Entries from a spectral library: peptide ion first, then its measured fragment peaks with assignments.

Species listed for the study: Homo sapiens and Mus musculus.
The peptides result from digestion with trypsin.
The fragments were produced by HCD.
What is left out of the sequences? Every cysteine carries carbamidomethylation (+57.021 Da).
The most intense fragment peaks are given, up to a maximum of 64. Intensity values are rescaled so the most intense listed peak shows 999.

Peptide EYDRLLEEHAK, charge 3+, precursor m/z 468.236
110.071   409 (imm. H)
112.087   76 (imm. R-NH3)
115.087   55
120.081   62
129.102   194 (y1-H2O)
130.086   84 (y1-NH3)
136.076   236 (imm. Y)
142.123   108
147.113   138 (y1)
152.107   50
159.076   53
175.119   80
187.144   230
197.127   71
209.104   118 (internal HA)
215.139   125
218.150   197 (y2)
233.623   65 (y4-H2O^2)
247.108   295
249.098   58 (internal EH-H2O)
262.119   50
262.151   422
265.118   141 (a2)
267.109   83 (internal EH)
273.619   279 (b4-H2O^2)
275.102   66 (b2-H2O)
298.146   90 (y5-H2O^2)
338.145   56 (internal EHA)
355.208   194 (y3)
378.140   122 (internal EEH-H2O)
390.128   54 (b3-H2O)
396.149   124 (internal EEH)
447.227   66
449.180   49
459.708   50
462.240   104
466.240   89 (y4-H2O)
484.251   183 (y4)
498.288   134 (y8^2)
534.230   298
546.230   999 (b4-H2O)
546.791   62 (y9-H2O^2)
555.798   271 (y9^2)
577.273   57
595.282   231 (y5-H2O)
613.294   553 (y5)
628.798   64 (b10^2)
630.294   127
631.319   193
637.334   128 (y10^2)
649.256   130
659.315   634 (b5-H2O)
675.286   286
720.294   390
726.380   140 (y6)
744.400   55
756.386   64
772.403   135 (b6-H2O)
773.397   87
821.341   297
822.334   135
901.442   84 (b7-H2O)
919.447   53 (b7)
1030.485   99 (b8-H2O)
Assignment confidence: secure

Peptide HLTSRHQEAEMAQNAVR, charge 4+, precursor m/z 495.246
110.072   145 (imm. H)
129.102   466
130.086   58
147.113   73
175.120   145 (y1)
186.124   100
197.127   58
214.155   87
223.156   85 (a2)
233.661   61
251.151   96 (b2)
274.186   50 (y2)
303.213   83
330.213   74
330.501   51 (b8^3)
345.225   85 (y3)
354.180   41 (b9^3)
358.724   399
399.236   46
403.230   49
418.237   140
423.249   63
425.225   45
446.921   158
452.609   219
452.925   999
459.266   213 (y4)
472.910   66
483.945   103
486.760   263
487.268   61
489.619   632
490.265   53
512.315   254
530.765   126 (b9^2)
531.327   478
534.314   70
561.297   82
570.298   125 (y5-NH3)
581.282   71
586.277   41 (b10-H2O^2)
586.779   68 (b10-NH3^2)
587.333   143 (y5)
591.830   90
595.289   596 (b10^2)
600.362   63
640.376   233
641.341   69 (y6-NH3)
648.329   107
658.364   64 (y6)
659.416   106
660.806   194 (b11^2)
678.883   250
696.331   73 (b12^2)
716.435   229
741.423   99
749.375   283
752.403   52
769.416   288
826.440   212
827.460   49
845.484   139
849.464   52
940.431   41
Assignment confidence: secure